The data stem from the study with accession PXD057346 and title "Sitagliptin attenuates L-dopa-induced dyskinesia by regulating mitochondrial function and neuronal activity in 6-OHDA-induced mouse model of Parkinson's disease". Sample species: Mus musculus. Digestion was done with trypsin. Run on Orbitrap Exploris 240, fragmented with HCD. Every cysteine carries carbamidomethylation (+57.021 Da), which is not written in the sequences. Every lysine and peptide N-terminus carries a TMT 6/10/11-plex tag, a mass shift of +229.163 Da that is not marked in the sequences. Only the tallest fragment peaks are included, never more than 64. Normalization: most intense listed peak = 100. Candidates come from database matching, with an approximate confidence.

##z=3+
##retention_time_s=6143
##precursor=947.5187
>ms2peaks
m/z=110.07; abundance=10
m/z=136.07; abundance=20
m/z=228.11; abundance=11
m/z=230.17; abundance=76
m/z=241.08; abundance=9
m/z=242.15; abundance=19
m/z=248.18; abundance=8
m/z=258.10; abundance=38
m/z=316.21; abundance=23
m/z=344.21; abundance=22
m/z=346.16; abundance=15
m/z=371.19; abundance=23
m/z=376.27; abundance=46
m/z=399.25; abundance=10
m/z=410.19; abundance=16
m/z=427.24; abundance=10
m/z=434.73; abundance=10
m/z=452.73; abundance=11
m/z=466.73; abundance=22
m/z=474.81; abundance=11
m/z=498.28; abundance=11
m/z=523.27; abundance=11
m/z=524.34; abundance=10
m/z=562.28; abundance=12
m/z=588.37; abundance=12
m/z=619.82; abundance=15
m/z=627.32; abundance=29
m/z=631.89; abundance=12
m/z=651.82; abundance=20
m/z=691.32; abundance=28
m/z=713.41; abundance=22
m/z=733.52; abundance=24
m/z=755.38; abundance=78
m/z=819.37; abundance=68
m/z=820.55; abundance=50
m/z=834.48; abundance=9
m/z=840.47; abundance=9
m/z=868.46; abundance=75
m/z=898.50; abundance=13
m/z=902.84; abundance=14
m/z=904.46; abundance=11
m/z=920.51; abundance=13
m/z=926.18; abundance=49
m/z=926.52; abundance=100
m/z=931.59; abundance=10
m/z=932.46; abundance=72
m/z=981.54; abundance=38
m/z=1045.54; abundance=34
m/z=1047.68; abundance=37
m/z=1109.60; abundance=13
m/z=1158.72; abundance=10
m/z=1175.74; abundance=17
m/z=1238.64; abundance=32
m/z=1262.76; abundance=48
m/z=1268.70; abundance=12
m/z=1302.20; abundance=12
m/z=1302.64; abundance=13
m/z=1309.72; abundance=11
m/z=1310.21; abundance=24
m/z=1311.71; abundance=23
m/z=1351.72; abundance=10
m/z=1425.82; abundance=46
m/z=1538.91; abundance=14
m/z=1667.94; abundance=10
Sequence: NM[Oxidation]AEQIIQEIYSQVQSKK
Assignment confidence: almost certain, 99%
Modified residues: oxidation on M2; Elemental formula: C116[13C]12H213N28[15N]3O38S; Calculated monoisotopic mass: 2839.5722 Da; Precursor mass error: -13.3 ppm; Share of listed intensity explained: 82%; Bond coverage: 16 of 17; Source protein: Transketolase (Tkt, P40142); Residues: 265-282; Protein's organism: Mus musculus; Neutral mass: 2839.534 Da; Order not fixed by the main ion series: M2-A3
Fragment assignments: p-CH4SO(3+) isotope = 926.52; b(5)-CH4SO = 755.38; intact tag = 230.17; b(6)-CH4SO = 868.46; b(6) = 932.46; b(5) = 819.37; y(3) = 820.55; p-CH4SO(3+) = 926.18; y(7) = 1262.76; y(1) = 376.27; y(8) = 1425.82; b(7)-CH4SO = 981.54; internal EQ = 258.10; y(5) = 1047.68; b(7) = 1045.54; b(9)-CH4SO = 1238.64; b(4)-CH4SO = 627.32; b(4) = 691.32; y(2) = 733.52; internal EQI = 371.19; a(1) = 316.21; y(8)(2+) = 713.41; b(1) = 344.21; immonium Y = 136.07; internal QI = 242.15; y(6) = 1175.74; y(9) = 1538.91; b(9) = 1302.64; b(8)-CH4SO = 1109.60; y(11)(2+) = 898.50; b(3) = 562.28; y(6)(2+) = 588.37; y(7)(2+) = 631.89; y(4)(2+) = 474.81; a(6) = 904.46; b(3)-CH4SO = 498.28; y(10) = 1667.94; b(10)-CH4SO = 1351.72; y(6)-NH3 = 1158.72; y(4)-NH3 = 931.59; y(5)(2+) = 524.34; b(2)-CH4SO = 427.24; y(10)(2+) = 834.48